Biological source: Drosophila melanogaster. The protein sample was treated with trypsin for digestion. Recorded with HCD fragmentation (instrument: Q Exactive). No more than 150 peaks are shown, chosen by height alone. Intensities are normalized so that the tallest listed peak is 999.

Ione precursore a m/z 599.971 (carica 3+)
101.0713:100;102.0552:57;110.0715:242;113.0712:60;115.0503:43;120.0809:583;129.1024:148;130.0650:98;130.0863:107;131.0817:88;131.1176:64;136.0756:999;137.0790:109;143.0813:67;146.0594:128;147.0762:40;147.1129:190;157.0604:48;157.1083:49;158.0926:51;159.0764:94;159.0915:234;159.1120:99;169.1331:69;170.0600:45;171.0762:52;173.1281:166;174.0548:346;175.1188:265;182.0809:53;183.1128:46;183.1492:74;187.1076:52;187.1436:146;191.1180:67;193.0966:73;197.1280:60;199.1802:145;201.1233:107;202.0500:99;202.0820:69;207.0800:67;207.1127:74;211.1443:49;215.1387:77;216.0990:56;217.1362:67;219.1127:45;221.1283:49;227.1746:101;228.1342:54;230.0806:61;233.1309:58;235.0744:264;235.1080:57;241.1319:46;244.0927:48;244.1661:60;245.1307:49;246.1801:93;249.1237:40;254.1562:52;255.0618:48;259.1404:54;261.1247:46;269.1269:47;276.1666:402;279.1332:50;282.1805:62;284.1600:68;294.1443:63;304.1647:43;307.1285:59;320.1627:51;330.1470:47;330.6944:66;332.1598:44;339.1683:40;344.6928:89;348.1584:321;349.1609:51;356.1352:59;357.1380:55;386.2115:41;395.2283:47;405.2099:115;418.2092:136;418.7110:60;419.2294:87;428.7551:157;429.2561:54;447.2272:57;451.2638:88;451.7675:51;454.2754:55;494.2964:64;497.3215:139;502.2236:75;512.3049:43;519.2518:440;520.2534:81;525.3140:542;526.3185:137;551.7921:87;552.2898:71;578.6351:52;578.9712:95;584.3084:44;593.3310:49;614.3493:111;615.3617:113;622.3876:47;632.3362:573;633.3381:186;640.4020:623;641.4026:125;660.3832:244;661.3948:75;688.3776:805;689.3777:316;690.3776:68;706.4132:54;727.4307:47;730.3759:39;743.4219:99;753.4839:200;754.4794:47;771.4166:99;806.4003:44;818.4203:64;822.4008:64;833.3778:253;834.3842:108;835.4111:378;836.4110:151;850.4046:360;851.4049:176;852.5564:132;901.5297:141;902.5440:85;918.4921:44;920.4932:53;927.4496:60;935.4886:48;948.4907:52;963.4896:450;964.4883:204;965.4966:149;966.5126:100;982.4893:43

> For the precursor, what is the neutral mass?
1796.891 Da; that is (m/z − 1.00728) times 3.

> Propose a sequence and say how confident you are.
RPLSAYM[Oxidation]LW[Dioxidation]LNETR
P(correct): 0.90
Other contenders: none

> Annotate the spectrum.
136.0756 imm(Y); 688.3776 b6; 632.3362 y5; 525.3140 b5; 963.4896 y7; 519.2518 y4; 276.1666 y2; 835.4111 b7; 850.4046 y6; 689.3777 b6 isotope; 175.1188 y1; 833.3778 y6-NH3; 660.3832 a6; 159.0915 imm(W); 964.4883 y7 isotope; 633.3381 y5 isotope; 851.4049 y6 isotope; 173.1281 internal-LS-CO; 836.4110 b7 isotope; 965.4966 y7 2nd isotope; 497.3215 a5; 526.3185 b5 isotope; 418.2092 b7++; 405.2099 y3; 137.0790 imm(Y) isotope; 834.3842 y6-NH3 isotope; 201.1233 internal-LS; 771.4166 b7-CH4SO; 578.9712 precursor-CH4SO+++ isotope; 159.0764 internal-SA; 344.6928 b6++; 131.0817 internal-SA-CO; 520.2534 y4 isotope; 502.2236 y4-NH3; 183.1492 internal-PL-CO; 207.1127 internal-AY-CO; 690.3776 b6 2nd isotope; 418.7110 b7++ isotope; 233.1309 internal-M[Oxidation]L-CO; 102.0552 imm(E); 235.1080 internal-AY; 216.0990 internal-NE-CO; 454.2754 b4; 259.1404 y2-NH3; 228.1342 internal-LN; 948.4907 b8; 578.6351 precursor-CH4SO+++; 158.0926 y1-NH3; 157.1083 y1-H2O; 211.1443 internal-PL; 244.0927 internal-NE; 183.1128 internal-LS-H2O; 261.1247 internal-M[Oxidation]L; 332.1598 internal-LW[Dioxidation]; 304.1647 internal-LW[Dioxidation]-CO

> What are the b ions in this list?
b4, b5, b6, b7 and b8.

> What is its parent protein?
High mobility group protein Z (HmgZ, Q06943), residues 8 to 21.

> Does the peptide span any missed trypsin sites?
None present.